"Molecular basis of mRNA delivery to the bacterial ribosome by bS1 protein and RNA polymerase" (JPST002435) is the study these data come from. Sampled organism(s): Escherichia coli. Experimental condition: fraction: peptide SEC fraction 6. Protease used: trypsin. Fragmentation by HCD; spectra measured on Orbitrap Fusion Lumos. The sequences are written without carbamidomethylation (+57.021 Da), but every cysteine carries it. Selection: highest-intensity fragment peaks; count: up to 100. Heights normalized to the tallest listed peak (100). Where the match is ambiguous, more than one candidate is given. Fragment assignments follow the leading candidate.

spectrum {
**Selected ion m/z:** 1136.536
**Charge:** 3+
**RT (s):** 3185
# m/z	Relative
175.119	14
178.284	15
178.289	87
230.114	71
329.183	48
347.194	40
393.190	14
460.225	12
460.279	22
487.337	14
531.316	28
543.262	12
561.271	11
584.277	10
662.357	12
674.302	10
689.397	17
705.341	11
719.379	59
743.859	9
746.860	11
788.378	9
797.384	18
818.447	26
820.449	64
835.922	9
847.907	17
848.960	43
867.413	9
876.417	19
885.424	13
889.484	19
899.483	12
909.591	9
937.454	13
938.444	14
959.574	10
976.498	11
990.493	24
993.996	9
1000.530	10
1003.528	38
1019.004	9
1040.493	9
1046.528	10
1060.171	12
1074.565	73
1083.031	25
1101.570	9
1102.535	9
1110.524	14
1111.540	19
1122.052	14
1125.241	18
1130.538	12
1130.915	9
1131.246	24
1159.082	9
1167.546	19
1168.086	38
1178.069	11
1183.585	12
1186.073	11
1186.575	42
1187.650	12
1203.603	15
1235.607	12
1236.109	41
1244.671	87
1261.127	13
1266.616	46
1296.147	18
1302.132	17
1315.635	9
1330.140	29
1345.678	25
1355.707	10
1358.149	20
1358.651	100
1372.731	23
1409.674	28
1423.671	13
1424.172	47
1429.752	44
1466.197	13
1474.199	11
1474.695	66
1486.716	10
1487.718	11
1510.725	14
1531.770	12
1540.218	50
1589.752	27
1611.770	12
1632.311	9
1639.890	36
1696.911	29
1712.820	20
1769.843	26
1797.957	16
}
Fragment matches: 1358.65 is y25++; 230.11 is b2; 1474.70 is y27++; 1540.22 is y28++; 329.18 is b3; 1424.17 is y26++; 1186.58 is y21++; 1236.11 is y22++; 1330.14 is y24++; 1589.75 is y29++; 689.40 is y6; 1122.05 is y20++; 175.12 is y1; 487.34 is y4; 1183.59 is y10; 460.23 is b4; 1060.17 is y29+++; 543.26 is b5-H2O; 1130.54 is precursor-H2O+++; 1487.72 is y13 isotope; 561.27 is b5; 1178.07 is y21-NH3++; 1046.53 is y9; 674.30 is b6-H2O; 1486.72 is y13; 835.92 is y15++; 743.86 is y13++
Top hit: TQVMTMGGMVEQ(+0.98)QLSDAITAMHNQDSDLAKR [35%] or TQVMTMGGMVEQQ(+0.98)LSDAITAMHNQDSDLAKR [30%]
Too few site-determining ions to place the modification firmly.
Observed mass: 3406.586 Da